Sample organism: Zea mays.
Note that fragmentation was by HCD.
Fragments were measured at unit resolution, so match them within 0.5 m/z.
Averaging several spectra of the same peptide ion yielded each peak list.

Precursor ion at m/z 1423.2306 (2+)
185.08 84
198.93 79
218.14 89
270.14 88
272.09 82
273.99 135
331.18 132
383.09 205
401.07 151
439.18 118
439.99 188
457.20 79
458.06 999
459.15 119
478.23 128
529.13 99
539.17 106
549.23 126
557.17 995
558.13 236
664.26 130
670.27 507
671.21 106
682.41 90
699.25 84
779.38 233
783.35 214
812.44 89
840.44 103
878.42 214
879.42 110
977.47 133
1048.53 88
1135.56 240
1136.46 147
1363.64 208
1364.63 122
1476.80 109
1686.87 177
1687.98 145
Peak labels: 218.14 is y2; 331.18 is y3; 478.23 is y4; 549.23 is y5; 664.26 is y6; 779.38 is y7; 878.42 is y8; 977.47 is y9; 1048.53 is y10; 1135.56 is y11; 1363.64 is y13; 1476.80 is y14; 1686.87 is y16; 185.08 is b2; 272.09 is b3; 401.07 is b4; 458.06 is b5; 557.17 is b6; 670.27 is b7; 783.35 is b8; 840.44 is b9; 383.09 is b4-H2O; 439.99 is b5-H2O; 539.17 is b6-H2O; 529.13 is a6; 812.44 is a9; 459.15 is b5 isotope; 558.13 is b6 isotope; 671.21 is b7 isotope; 879.42 is y8 isotope; 1136.46 is y11 isotope; 1364.63 is y13 isotope; 1687.98 is y16 isotope
Possible sequences: {"(ac)-AASEGVLLGM(ox)GN(deam)PLLDISAVVDDAFLAK": "very strong"}
Formula: C126H205N29O43S
Calculated monoisotopic mass: 2844.4467 Da
Explained intensity: 91%
Cleavages seen: 21 of 27